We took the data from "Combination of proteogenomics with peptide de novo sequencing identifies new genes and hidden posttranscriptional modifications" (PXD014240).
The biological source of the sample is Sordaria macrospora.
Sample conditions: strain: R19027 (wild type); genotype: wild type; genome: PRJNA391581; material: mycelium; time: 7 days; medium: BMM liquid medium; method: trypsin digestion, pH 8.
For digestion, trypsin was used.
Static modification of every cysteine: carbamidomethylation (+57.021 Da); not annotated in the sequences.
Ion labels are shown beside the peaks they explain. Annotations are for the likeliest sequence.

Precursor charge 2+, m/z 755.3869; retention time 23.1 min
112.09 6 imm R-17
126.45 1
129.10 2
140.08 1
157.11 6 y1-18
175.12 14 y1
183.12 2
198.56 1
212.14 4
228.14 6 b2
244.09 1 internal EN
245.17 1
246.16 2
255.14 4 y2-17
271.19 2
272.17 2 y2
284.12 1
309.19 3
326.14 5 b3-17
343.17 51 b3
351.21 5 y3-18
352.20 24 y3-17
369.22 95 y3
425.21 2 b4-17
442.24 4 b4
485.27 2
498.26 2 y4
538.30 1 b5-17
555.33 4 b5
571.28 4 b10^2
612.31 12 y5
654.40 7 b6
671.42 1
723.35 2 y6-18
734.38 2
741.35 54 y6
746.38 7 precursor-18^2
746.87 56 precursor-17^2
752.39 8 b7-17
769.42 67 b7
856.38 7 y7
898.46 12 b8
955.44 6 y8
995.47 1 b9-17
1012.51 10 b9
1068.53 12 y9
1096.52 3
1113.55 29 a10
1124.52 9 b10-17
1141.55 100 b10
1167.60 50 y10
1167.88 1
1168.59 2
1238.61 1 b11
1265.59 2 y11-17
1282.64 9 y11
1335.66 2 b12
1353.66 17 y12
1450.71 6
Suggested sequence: RADVLVDENEPPR
Chance of being right: 99%
PTMs: none
Chemical formula: C63H104N20O23
Theoretical neutral mass: 1508.7583 Da
Precursor error: +0.6 ppm
Intensity explained: 95%
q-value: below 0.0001
Protein: PH domain-containing protein (SMACR_06313, A0A8S9A2Y7)